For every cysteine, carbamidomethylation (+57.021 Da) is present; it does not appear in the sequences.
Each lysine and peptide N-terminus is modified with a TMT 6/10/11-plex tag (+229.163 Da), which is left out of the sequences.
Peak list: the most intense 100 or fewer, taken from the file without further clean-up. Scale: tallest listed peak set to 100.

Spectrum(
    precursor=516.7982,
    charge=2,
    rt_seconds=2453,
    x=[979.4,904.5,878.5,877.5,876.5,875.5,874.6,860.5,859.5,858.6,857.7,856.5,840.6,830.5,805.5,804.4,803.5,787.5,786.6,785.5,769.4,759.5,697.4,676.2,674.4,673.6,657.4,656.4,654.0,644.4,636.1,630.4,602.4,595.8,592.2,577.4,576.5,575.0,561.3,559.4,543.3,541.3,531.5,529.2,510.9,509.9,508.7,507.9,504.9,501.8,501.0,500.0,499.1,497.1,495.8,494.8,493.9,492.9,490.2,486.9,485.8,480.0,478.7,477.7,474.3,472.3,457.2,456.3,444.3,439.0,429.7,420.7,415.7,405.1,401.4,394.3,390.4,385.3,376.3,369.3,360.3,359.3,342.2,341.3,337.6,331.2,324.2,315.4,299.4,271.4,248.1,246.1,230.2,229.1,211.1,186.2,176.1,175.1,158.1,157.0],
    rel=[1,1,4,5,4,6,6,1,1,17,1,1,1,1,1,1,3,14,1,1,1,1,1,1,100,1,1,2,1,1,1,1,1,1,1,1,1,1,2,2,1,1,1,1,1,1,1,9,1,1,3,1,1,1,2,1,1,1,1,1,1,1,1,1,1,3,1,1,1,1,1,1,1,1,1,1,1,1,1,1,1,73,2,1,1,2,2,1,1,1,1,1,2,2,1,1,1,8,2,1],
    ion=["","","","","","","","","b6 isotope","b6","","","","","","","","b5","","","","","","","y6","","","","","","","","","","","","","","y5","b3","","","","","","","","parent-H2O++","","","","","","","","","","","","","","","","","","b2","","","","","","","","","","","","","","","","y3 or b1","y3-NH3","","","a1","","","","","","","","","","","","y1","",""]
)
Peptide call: ELSDLAR, 0.85 / EISDIAR, 0.10
Mass alone cannot separate the I and L versions.
Modifications: only the fixed ones
Theoretical neutral mass: 1031.5814 Da
Matched intensity: 76%
Measured neutral mass: 1031.582 Da

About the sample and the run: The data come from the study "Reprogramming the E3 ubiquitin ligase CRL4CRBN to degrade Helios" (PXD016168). The sample derives from Homo sapiens. Conditions of this sample: run type: fraction series; strain: Jurkat; material: cells; health: T-cell acute lymphoblastic leukemia cell line; time: 4 hours; tmt channels: vehicle (DMSO) x3, ALV1 1 µM, ALV2 1 µM; fraction: 15. Proteins were cut into peptides with trypsin. Instrument: Orbitrap Fusion Lumos; fragmentation: CID. The fragment scans are low resolution (about ±0.5 m/z).